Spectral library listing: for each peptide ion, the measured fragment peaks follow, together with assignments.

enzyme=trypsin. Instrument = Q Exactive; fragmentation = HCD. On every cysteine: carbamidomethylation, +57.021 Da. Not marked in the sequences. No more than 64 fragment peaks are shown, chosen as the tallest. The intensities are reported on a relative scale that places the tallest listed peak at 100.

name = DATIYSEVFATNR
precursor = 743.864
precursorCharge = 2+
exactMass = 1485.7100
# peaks
[120.084, 7] | [120.719, 5]
[129.105, 7] | [136.079, 16]
[143.121, 6] | [147.116, 4]
[157.137, 4] | [159.080, 8]
[169.137, 4] | [171.116, 4]
[172.075, 4] | [175.123, 11]
[185.096, 4] | [185.132, 4]
[187.075, 17] | [187.148, 11]
[197.132, 4] | [200.143, 5]
[201.127, 4] | [215.143, 7]
[228.139, 5] | [242.118, 5]
[249.164, 11] | [270.108, 51] <b(3)-H2O>
[277.160, 4] | [285.161, 7]
[288.119, 48] <b(3)> | [289.126, 4]
[289.167, 5] | [332.199, 6]
[343.162, 3] | [355.198, 10]
[383.192, 33] <b(4)-H2O> | [390.208, 9] <y(3)>
[401.203, 11] <b(4)> | [420.142, 5]
[429.207, 4] | [446.236, 9]
[461.247, 20] <y(4)> | [559.321, 8]
[608.315, 32] <y(5)> | [612.348, 8]
[669.368, 9] | [682.356, 4]
[707.383, 20] <y(6)> | [725.443, 3]
[726.419, 10] | [757.447, 5]
[836.425, 19] <y(7)> | [839.476, 5]
[858.500, 6] | [887.412, 4]
[898.498, 4] | [905.449, 3] <y(8)-H2O>
[923.456, 57] <y(8)> | [933.447, 4]
[938.508, 5] | [1068.510, 4] <y(9)-H2O>
[1069.500, 5] <y(9)-NH3> | [1086.520, 100] <y(9)>
[1131.596, 4] | [1199.604, 13] <y(10)>
[1202.651, 6] | [1209.614, 5]
Posterior probability: 0.99

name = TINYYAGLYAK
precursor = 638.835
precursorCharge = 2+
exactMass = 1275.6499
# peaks
[101.071, 10] | [102.056, 3]
[110.071, 4] | [115.087, 2]
[120.081, 9] | [129.102, 11] <y(1)-H2O>
[130.086, 3] <y(1)-NH3> | [133.061, 4]
[136.076, 15] <imm Y> | [142.123, 3]
[143.118, 6] <int GL-CO> | [147.113, 6] <y(1)>
[157.133, 4] | [159.076, 2]
[159.092, 2] | [169.133, 4]
[171.113, 3] <int GL> | [173.129, 4]
[175.119, 8] | [180.102, 3]
[185.128, 3] | [185.165, 3]
[187.072, 3] | [187.144, 100] <a(2)>
[193.097, 4] | [197.128, 4] <b(2)-H2O>
[201.123, 4] <y(2)-NH3> | [213.159, 2]
[215.139, 22] <b(2)> | [218.150, 5] <y(2)>
[228.133, 3] <int IN> | [235.107, 3] <int YA>
[244.073, 5] | [244.128, 3]
[250.119, 10] <int NY-CO> | [261.125, 3]
[262.086, 4] | [272.158, 3]
[278.114, 4] <int NY> | [288.202, 3]
[300.131, 2] | [329.181, 11] <b(3)>
[343.141, 12] | [361.152, 13]
[381.212, 9] <y(3)> | [441.171, 3]
[472.288, 6] | [474.235, 3] <b(4)-H2O>
[484.743, 2] | [518.234, 3]
[525.311, 3] | [551.319, 10] <y(5)>
[617.307, 3] | [622.358, 14] <y(6)>
[682.325, 3] | [703.355, 3]
[739.340, 2] | [766.347, 3] <b(7)-NH3>
[785.418, 20] <y(7)> | [811.352, 2]
[882.387, 2] | [948.483, 8] <y(8)>
[1045.491, 4] <y(9)-NH3> | [1062.524, 27] <y(9)>
Posterior probability: 0.99

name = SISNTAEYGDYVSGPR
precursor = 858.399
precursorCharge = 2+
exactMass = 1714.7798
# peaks
[120.081, 10] | [129.102, 26]
[130.086, 10] | [136.076, 27] <imm Y>
[147.112, 13] | [173.092, 18] <int TA>
[173.128, 54] <a(2)> | [175.119, 31] <y(1)>
[193.097, 8] | [201.123, 33] <b(2)>
[202.082, 16] <int SN> | [216.098, 13] <int NT>
[228.134, 9] | [244.130, 12] <int VSG>
[260.196, 12] | [272.168, 8] <y(2)>
[285.119, 13] <int SNT-H2O> | [303.130, 20] <int SNT>
[329.191, 13] <y(3)> | [331.234, 12]
[345.223, 13] | [356.155, 11]
[374.167, 8] <int SNTA> | [384.187, 10] <b(4)-H2O>
[416.224, 29] <y(4)> | [446.274, 8]
[503.254, 12] | [515.292, 15] <y(5)>
[538.262, 9] | [556.273, 8] <b(6)-H2O>
[579.312, 8] | [602.280, 9]
[622.354, 17] | [643.809, 10]
[678.361, 24] <y(6)> | [685.312, 9] <b(7)-H2O>
[686.302, 9] <b(7)-NH3> | [686.418, 13]
[715.404, 16] | [749.333, 8] <y(14)-H2O++>
[749.834, 10] <y(14)-H2O++ isotope> | [771.949, 10]
[793.392, 11] | [829.443, 13]
[848.971, 9] | [849.473, 11]
[849.868, 15] | [850.402, 94] <y(8)>
[886.535, 20] | [907.474, 10]
[985.605, 16] | [1013.467, 100] <y(9)>
[1022.485, 19] | [1029.542, 11]
[1088.527, 11] | [1093.533, 19]
[1142.510, 79] <y(10)> | [1213.547, 65] <y(11)>
[1253.555, 12] | [1314.584, 24] <y(12)>
[1367.609, 9] | [1428.634, 10] <y(13)>
[1515.678, 22] <y(14)> | [1516.657, 11]
Posterior probability: 0.99

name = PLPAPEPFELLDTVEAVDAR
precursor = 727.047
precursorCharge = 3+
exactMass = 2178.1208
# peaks
[169.097, 9] <int PA> | [171.113, 6] <int AV>
[173.128, 7] <int TV-CO> | [175.119, 10] <y(1)>
[183.149, 25] <a(2)> | [201.123, 8] <int TV>
[211.144, 21] <b(2)> | [217.081, 5] <int DT>
[217.133, 5] | [227.102, 11] <int PE>
[229.116, 7] <int LD> | [246.156, 61] <y(2)>
[286.139, 11] <int AVD> | [308.195, 5] <b(3)>
[312.155, 8] <int LDT-H2O> | [330.166, 4] <int LDT>
[351.694, 5] | [361.183, 19] <y(3)>
[374.171, 17] <int EPF> | [379.234, 17] <b(4)>
[395.192, 21] <int PAPE> | [425.231, 6]
[460.251, 18] <y(4)> | [487.252, 5] <int PFEL>
[489.749, 10] | [531.288, 39] <y(5)>
[546.292, 8] | [600.256, 6]
[605.329, 35] <b(6)> | [639.313, 4] <int PAPEPF>
[642.320, 9] <y(6)-H2O> | [660.330, 100] <y(6)>
[664.366, 8] | [666.360, 5]
[713.345, 6] <int PEPFEL> | [715.365, 12] <int PFELLD>
[759.399, 34] <y(7)> | [768.355, 14]
[777.455, 4] | [778.460, 7]
[778.897, 6] <y(14)-H2O++> | [798.401, 5]
[849.449, 10] <b(8)> | [860.445, 29] <y(8)>
[881.440, 13] | [891.951, 4] <y(16)-H2O++>
[906.492, 8] | [907.495, 11]
[941.458, 5] | [957.462, 12] <y(9)-H2O>
[975.473, 64] <y(9)> | [978.491, 43] <b(9)>
[994.523, 5] | [1019.582, 4]
[1020.586, 9] | [1070.544, 8] <y(10)-H2O>
[1088.552, 21] <y(10)> | [1091.576, 33] <b(10)>
[1192.590, 4] | [1201.643, 6] <y(11)>
[1204.664, 6] <b(11)> | [1282.671, 6]
[1319.686, 7] <b(12)> | [1402.722, 10] <b(13)-H2O>
Posterior probability: 0.99